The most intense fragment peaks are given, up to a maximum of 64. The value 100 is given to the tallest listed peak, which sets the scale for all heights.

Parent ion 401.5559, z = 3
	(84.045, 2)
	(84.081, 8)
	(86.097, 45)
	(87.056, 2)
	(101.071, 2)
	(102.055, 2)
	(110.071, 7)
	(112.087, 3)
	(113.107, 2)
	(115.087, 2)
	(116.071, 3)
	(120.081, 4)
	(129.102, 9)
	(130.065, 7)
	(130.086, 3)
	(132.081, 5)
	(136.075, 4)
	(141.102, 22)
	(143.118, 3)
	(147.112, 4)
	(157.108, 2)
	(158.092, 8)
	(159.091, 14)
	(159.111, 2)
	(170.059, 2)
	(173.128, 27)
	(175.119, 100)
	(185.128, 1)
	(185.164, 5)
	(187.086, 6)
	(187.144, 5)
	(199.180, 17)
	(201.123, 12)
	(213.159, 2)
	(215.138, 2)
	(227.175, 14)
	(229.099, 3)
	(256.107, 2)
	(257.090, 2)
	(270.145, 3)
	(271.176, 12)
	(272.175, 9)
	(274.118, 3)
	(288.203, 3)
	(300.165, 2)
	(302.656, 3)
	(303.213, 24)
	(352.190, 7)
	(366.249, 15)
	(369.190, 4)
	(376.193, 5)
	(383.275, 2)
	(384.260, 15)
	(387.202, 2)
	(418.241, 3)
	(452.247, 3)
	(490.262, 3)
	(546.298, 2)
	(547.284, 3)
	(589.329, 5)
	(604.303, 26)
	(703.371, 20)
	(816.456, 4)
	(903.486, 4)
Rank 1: LWSLVGEDKR - firm, 98%
Calculated monoisotopic mass: 1201.6455 Da
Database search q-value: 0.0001
From protein: Large ribosomal subunit protein uL15 (110677919, Q1HRP0)
Residues: 80-89
Species: Aedes aegypti
Neutral mass: 1201.646 Da
Assignments: 175.119 [y(1)], 303.213 [y(2)], 418.241 [y(3)], 547.284 [y(4)], 604.303 [y(5)], 302.656 [y(5)^2], 703.371 [y(6)], 352.190 [y(6)^2], 816.456 [y(7)], 903.486 [y(8)], 452.247 [y(8)^2], 387.202 [b(3)], 157.108 [y(1)-18], 158.092 [y(1)-17], 369.190 [b(3)-18], 272.175 [a(2)], 173.128 [internal SL-28], 185.164 [internal LV-28], 201.123 [internal SL], 213.159 [internal LV], 256.107 [internal WS-18], 274.118 [internal WS], 84.045 [immonium E-18], 84.081 [immonium K-17], 86.097 [immonium L/I], 102.055 [immonium E], 112.087 [immonium R-17], 159.091 [immonium W]

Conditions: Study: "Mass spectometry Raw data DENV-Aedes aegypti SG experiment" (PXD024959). Organisms in this study: Aedes aegypti and Dengue virus. DENV2 virions grown in C6/36 cells, sucrose-gradient purified, incubated 1 h at 30 °C with or without salivary gland extract, re-purified, heat inactivated, precipitated, trypsin digested; LC-MS/MS on Orbitrap; Mascot/Scaffold search. Protease used: trypsin.